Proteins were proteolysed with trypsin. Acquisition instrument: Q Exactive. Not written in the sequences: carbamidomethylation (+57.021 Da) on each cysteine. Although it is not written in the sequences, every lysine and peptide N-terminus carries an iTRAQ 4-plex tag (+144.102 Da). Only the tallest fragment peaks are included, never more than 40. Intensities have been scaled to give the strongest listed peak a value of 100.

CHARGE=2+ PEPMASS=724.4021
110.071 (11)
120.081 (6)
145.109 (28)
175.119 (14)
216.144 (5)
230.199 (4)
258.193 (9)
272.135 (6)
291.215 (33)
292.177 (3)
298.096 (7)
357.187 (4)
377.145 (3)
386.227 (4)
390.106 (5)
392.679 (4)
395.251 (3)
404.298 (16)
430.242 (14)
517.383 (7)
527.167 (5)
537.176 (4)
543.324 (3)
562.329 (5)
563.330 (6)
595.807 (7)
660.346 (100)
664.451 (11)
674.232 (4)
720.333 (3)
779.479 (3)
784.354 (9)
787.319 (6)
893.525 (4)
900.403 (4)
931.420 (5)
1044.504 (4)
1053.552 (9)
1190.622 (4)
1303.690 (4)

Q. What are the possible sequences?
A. IHCNDFLIK (high, 99%)

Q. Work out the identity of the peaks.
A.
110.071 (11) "immonium H"
120.081 (6) "immonium F"
145.109 (28) "intact tag"
175.119 (14) "?"
216.144 (5) "?"
230.199 (4) "a1"
258.193 (9) "b1"
272.135 (6) "?"
291.215 (33) "y1"
292.177 (3) "?"
298.096 (7) "?"
357.187 (4) "?"
377.145 (3) "int. NDF"
386.227 (4) "?"
390.106 (5) "int. CND"
392.679 (4) "b5 2+"
395.251 (3) "b2"
404.298 (16) "y2"
430.242 (14) "?"
517.383 (7) "y3"
527.167 (5) "int. HCND"
537.176 (4) "int. CNDF"
543.324 (3) "?"
562.329 (5) "?"
563.330 (6) "?"
595.807 (7) "y8 2+"
660.346 (100) "?"
664.451 (11) "y4"
674.232 (4) "?"
720.333 (3) "?"
779.479 (3) "y5"
784.354 (9) "b5"
787.319 (6) "?"
893.525 (4) "y6"
900.403 (4) "?"
931.420 (5) "b6"
1044.504 (4) "b7"
1053.552 (9) "y7"
1190.622 (4) "y8"
1303.690 (4) "?"